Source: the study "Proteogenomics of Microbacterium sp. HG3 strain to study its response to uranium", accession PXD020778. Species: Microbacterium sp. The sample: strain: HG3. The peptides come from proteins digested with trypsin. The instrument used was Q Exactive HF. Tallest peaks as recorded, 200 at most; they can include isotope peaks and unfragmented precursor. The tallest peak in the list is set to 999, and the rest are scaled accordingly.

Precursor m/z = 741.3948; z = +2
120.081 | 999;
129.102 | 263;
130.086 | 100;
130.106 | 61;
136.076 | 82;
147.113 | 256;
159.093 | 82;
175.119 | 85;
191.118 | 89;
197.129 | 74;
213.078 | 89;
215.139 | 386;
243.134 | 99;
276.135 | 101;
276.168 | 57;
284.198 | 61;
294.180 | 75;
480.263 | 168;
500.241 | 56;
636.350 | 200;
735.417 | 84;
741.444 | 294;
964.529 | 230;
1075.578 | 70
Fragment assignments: 147.113 (y1 +K), 294.180 (y2 +F), 480.263 (y3 +W), 636.350 (y5 +GV), 735.417 (y6 +V), 964.529 (y8 +TQ), 243.134 (b2 +EL), 129.102 (y1-H2O), 130.086 (y1-NH3), 276.168 (y2-H2O), 215.139 (a2), 276.135 (int(FQ)), 120.081 (immonium F), 159.093 (immonium W), 130.106 (y1-H2O isotope)
Peptide call: ELFQTQVGVWFK
Probability correct: 0.99
Chemical formula: C72H104N16O18
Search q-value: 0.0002
Neutral mass: 1480.775 Da